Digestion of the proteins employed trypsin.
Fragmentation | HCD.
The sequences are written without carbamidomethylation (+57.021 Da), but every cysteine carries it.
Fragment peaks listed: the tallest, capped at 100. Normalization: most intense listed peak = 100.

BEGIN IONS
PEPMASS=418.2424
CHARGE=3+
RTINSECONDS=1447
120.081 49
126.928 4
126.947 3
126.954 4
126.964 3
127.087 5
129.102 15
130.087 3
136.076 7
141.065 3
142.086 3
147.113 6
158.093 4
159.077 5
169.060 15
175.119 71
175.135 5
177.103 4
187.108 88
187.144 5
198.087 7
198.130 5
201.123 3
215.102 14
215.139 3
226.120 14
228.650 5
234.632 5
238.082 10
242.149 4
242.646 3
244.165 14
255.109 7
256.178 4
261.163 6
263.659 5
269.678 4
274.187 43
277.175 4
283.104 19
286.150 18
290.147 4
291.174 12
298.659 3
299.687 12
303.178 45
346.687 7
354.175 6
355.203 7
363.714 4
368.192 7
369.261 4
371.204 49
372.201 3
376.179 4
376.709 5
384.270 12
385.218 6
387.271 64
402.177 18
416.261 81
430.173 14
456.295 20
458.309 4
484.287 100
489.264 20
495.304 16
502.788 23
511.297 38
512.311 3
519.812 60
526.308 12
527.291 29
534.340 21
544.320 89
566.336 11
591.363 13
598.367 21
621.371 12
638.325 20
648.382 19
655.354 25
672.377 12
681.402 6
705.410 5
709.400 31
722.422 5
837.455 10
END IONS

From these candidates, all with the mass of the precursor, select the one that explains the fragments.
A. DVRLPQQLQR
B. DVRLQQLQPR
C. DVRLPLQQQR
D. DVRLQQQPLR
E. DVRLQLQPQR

Choose A, DVRLPQQLQR. b and y ions that find a matching peak: 15 for A, 7 for B, 10 for C, 7 for D and 8 for E.

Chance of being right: 0.99
Fragment matches: b4 (484.287), y4 (544.320), a2 (187.108), y3 (416.261), y1 (175.119), y8^2 (519.812), b3 (371.204), y2 (303.178), y8-17^2 (511.297), b6 (709.400), y4-17 (527.291), y5-17 (655.354), a4 (456.295), y2-17 (286.150), internal-RLPQ (495.304), internal-PQ (226.120), b2 (215.102), y4-18 (526.308), b5^2 (291.174), y5 (672.377), b7 (837.455), b6-17^2 (346.687), b6^2 (355.203), a6 (681.402), b3-17 (354.175), y6^2 (385.218), y6-17^2 (376.709), internal-VRL (369.261), internal-QL (242.149), b3-18^2 (177.103), internal-VR (256.178), y1-17 (158.093), b4^2 (242.646)